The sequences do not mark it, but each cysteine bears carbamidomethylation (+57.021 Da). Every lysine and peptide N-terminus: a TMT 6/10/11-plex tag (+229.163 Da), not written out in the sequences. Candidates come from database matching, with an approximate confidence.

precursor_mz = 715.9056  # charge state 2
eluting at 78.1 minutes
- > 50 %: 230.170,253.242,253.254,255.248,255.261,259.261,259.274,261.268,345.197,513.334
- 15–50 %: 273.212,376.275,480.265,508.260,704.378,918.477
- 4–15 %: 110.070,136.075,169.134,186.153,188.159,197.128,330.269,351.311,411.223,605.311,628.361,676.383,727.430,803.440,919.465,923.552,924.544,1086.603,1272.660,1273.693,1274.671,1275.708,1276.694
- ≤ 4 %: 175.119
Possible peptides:
  DYPVVDHK (99%)
Modifications: only the fixed ones; Chemical formula: C60[13C]8H105N13[15N]2O18; Error: -0.3 ppm; Backbone bonds with an ion: 7 of 7; From protein: Succinate dehydrogenase (Ubiquinone) flavoprotein subunit (MGAL_10B018239, A0A8B6D2H6); Organism: Mytilus galloprovincialis; Residues the ladder does not order: none
Fragment ions: [(110.070, "immonium H"), (136.075, "immonium Y"), (230.170, "cleaved tag"), (345.197, "b1"), (376.275, "y1"), (411.223, "int(PVVD)"), (480.265, "a2"), (508.260, "b2"), (513.334, "y2"), (605.311, "b3"), (628.361, "y3"), (676.383, "a4"), (704.378, "b4"), (727.430, "y4"), (803.440, "b5"), (918.477, "b6"), (923.552, "y6"), (1086.603, "y7")]

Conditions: The sample was obtained from Mytilus galloprovincialis. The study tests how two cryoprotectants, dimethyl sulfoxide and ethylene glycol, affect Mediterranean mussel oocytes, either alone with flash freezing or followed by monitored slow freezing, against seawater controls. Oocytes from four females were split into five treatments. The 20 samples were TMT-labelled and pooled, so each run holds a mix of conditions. Experimental condition: material: oocytes; multiplexed conditions: seawater control, DMSO 1.5 M, ethylene glycol 1.5 M, each cryoprotectant with flash freezing or monitored slow freezing; fraction: 3. Digestion: trypsin. The instrument used was LTQ Orbitrap Elite.